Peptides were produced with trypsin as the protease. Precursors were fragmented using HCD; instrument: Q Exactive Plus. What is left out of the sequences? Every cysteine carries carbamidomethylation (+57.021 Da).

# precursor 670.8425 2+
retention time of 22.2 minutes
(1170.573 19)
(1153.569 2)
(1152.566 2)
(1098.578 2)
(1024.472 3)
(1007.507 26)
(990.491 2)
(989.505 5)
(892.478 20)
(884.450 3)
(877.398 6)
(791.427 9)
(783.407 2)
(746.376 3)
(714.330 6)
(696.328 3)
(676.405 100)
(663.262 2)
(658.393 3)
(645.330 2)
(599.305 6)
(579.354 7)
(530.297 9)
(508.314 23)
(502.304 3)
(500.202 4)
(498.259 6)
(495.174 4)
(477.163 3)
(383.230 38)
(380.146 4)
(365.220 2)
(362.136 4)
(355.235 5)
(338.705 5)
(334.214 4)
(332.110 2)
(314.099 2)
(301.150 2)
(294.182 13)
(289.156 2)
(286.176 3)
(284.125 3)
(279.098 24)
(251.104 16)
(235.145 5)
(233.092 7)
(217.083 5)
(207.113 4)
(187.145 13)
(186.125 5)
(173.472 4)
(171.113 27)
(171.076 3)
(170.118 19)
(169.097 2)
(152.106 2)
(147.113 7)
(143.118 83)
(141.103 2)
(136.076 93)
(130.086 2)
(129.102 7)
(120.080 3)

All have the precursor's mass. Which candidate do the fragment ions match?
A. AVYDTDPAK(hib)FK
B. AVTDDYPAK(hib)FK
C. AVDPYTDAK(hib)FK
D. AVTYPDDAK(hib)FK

Choice A, AVYDTDPAK(hib)FK. Matching the b and y ions to the spectrum gives 11 for A, 8 for B, 6 for C and 6 for D.

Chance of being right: 90%
Fragment ions: [(120.080, "imm(F)"), (129.102, "y1-H2O"), (130.086, "y1-NH3"), (136.076, "imm(Y)"), (141.103, "internal-PA-CO"), (143.118, "a2"), (147.113, "y1"), (169.097, "internal-PA"), (171.113, "b2"), (217.083, "internal-DT"), (251.104, "internal-YD-CO"), (279.098, "internal-YD"), (284.125, "internal-DPA"), (286.176, "internal-AK(hib)"), (294.182, "y2"), (314.099, "internal-DTD-H2O"), (332.110, "internal-DTD"), (338.705, "y5(2+)"), (362.136, "internal-YDT-H2O"), (380.146, "internal-YDT"), (383.230, "internal-PAK(hib)"), (495.174, "internal-YDTD"), (498.259, "internal-DPAK(hib)"), (508.314, "y3"), (530.297, "internal-PAK(hib)F"), (579.354, "y4"), (676.405, "y5"), (791.427, "y6"), (892.478, "y7"), (989.505, "y8-H2O"), (1007.507, "y8"), (1152.566, "y9-H2O"), (1153.569, "y9-H2O isotope"), (1170.573, "y9")]